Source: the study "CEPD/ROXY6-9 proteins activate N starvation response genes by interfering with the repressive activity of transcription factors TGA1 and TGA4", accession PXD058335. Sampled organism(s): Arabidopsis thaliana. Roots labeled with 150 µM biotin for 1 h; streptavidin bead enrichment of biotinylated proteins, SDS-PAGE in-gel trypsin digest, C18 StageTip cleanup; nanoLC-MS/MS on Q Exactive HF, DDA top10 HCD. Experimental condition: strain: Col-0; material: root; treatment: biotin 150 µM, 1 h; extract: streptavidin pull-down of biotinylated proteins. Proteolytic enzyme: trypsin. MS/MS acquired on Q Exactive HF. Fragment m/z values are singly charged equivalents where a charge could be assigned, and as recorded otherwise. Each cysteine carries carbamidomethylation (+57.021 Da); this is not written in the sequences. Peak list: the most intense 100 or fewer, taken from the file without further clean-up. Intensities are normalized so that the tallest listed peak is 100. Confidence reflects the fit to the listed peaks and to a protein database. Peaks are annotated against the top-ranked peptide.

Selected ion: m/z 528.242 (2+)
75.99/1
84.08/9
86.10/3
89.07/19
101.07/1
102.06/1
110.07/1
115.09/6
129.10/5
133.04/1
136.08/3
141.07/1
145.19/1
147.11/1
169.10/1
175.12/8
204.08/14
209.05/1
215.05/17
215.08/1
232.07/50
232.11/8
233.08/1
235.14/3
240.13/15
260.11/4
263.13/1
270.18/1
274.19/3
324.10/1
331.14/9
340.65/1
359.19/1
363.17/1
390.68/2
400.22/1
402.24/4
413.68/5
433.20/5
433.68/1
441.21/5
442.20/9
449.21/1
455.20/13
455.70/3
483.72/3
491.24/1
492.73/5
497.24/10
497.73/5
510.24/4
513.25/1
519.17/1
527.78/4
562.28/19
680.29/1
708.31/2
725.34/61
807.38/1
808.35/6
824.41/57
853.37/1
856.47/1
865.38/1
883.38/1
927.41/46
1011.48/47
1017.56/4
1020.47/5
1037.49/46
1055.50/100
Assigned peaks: 175.12 [y1 +R], 274.19 [y2 +V], 402.24 [y3 +Q], 562.28 [y4 +C], 725.34 [y5 +Y], 363.17 [y5²⁺], 824.41 [y6 +V], 492.73 [y7²⁺ +C], 232.07 [b2 +AC], 331.14 [b3 +V], 708.31 [y5-NH3], 807.38 [y6-NH3], 204.08 [a2], 101.07 [immonium Q], 133.04 [immonium C(cam)], 136.08 [immonium Y], 233.08 [b2+i]
Proposed peptide: ACVYCQVR
Confidence: high
Other possibilities: nothing close
PTMs: only the fixed ones
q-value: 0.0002
Observed mass: 1054.469 Da